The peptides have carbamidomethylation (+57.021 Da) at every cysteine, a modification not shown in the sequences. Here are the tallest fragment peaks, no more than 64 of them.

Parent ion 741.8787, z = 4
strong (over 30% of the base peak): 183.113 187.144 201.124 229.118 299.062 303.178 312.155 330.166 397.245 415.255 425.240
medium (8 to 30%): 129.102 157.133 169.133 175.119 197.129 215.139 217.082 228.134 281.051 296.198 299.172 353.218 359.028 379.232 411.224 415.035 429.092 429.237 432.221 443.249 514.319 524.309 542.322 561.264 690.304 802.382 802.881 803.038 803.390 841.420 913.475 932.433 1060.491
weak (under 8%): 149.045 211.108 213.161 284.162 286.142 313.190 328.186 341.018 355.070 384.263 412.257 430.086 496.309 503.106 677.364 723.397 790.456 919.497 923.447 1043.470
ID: LDTIVQAIQHIEGTQEKQELEEEQR [very high, 99%]
Chemical formula: C125H206N36O47 | Precursor error: +0.7 ppm | Matched intensity: 68% | Species: Homo sapiens | Observed mass: 2963.486 Da
Interpreted peaks:
  229.118 b_2
  330.166 b_3
  312.155 b_3-H2O
  187.144 TI-CO internal
  201.124 a_2
  303.178 y_2
  425.240 b_4-H2O
  415.255 a_4
  803.390 y_6
  215.139 TI internal
  561.264 y_4
  443.249 b_4
  429.237 DTIV internal
  690.304 y_5
  197.129 TI-H2O internal
  524.309 b_5-H2O
  542.322 b_5
  228.134 VQ internal
  432.221 y_3
  1060.491 y_8
  217.082 DT internal
  932.433 y_7
  841.420 y_21³⁺
  802.881 y_13²⁺ M+1
  299.172 VQA internal
  802.382 y_13²⁺
  175.119 y_1
  1043.470 y_8-NH3
  412.257 IVQA internal
  211.108 b_2-H2O
  213.161 IV internal
  723.397 b_7-H2O
  923.447 y_15²⁺
  313.190 QAI internal

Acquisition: In terms of species, the sample is from Homo sapiens. Fragment ions were generated by HCD.